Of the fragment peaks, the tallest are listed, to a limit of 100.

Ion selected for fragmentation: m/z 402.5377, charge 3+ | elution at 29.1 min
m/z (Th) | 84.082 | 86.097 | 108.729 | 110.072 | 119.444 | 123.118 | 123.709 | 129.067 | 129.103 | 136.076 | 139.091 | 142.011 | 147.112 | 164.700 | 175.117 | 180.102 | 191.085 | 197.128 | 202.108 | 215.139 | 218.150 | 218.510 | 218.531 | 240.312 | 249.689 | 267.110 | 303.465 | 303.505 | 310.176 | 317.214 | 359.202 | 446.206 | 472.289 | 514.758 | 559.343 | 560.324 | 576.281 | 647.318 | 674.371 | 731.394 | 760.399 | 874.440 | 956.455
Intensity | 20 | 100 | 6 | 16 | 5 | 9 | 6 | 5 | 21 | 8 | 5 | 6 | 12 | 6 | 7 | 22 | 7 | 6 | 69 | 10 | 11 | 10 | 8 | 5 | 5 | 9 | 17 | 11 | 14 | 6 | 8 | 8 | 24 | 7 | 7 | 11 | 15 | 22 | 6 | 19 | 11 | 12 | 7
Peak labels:
147.112 y1 +K
310.176 y2 +Y
576.281 y4 +HE
647.318 y5 +A
760.399 y6 +I
874.440 y7 +N
446.206 b4
129.103 y1-H2O
197.128 b2-CH4SO
84.082 immonium K-NH3
86.097 immonium L/I
110.072 immonium H
136.076 immonium Y
Putative peptide: IM(+15.99)ANIAHEYK (prob. 99%)
Mods: oxidation on M2 | Precursor mass error: +0.2 ppm | Share of listed intensity explained: 44% | Bonds covered: 6 of 9 | Protein: Proteasome subunit beta (Prosbeta5, Q9NHX7) | Organism: Drosophila melanogaster | Measured neutral mass: 1204.591 Da | Residues whose order the peaks leave open: I1-A3, H7-E8

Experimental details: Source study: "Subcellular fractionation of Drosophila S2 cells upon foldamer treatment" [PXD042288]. The sample under study is from Drosophila melanogaster. Experimental condition: material: cultured cells; medium: Schneider's Drosophila medium; time: 48 h. Proteins were digested with trypsin. The instrument was Q Exactive HF, and the fragmentation method was HCD.